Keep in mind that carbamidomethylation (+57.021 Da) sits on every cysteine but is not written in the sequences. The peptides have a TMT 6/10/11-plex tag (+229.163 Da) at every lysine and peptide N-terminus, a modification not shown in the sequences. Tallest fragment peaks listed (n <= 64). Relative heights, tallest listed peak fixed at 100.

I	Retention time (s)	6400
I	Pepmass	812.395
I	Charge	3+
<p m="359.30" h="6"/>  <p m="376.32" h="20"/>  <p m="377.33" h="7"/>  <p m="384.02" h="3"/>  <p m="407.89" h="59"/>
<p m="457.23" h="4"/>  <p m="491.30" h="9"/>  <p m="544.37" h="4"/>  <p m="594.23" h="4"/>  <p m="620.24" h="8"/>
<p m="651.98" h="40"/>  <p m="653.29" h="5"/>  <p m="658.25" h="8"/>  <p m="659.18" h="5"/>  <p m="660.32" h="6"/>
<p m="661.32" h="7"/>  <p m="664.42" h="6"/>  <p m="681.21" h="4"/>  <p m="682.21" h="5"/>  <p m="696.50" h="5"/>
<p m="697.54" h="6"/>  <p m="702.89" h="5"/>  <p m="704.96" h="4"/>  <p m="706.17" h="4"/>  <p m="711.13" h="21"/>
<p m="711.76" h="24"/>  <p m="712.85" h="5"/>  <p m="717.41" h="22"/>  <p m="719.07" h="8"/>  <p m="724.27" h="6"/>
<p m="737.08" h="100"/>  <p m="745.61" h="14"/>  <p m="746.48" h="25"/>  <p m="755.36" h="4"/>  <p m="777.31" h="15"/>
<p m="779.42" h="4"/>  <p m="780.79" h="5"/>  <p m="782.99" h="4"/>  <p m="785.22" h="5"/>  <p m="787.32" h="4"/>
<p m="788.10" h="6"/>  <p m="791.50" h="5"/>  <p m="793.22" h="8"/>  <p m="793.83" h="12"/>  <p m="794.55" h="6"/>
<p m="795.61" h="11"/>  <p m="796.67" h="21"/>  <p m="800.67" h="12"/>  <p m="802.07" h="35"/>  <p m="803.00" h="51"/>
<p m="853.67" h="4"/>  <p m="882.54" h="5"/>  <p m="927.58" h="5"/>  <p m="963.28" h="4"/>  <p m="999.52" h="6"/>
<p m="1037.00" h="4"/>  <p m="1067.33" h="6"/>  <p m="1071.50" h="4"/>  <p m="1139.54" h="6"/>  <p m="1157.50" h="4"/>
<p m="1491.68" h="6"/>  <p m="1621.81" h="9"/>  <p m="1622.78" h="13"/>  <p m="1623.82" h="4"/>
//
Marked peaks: y1 376.32; y1 iso1 377.33; y5^2 407.89; y2 491.30; y3 620.24; b10-H2O^2 651.98; b11^2 711.76; y4 717.41; y11^2 719.07; y6 927.58; b7 999.52; b9-H2O 1139.54; b9 1157.50; b13 1621.81
Putative peptide: DGSYMDTASYTSLPPEDK 0.99
Modified residues: only the fixed ones | Molecular formula: C100[13C]8H165N21[15N]2O38S | Monoisotopic mass: 2434.1616 Da | Cleavages seen: 9 of 17 | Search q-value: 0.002 | Protein: Glutamine synthetase (PAPYR_6825, A0ABQ8UJ02) | Location: 145-162 | Organism: Paratrimastix pyriformis

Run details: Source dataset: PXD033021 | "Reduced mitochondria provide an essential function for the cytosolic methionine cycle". In terms of species, the sample is from Paratrimastix pyriformis. Sample conditions: material: cells; tmt channels: differential centrifugation subcellular fractions (LOPIT). The digesting enzyme was trypsin. For these measurements the instrument was Orbitrap Fusion and fragmentation was done by CID. Expect fragment mass errors of up to 0.5 m/z.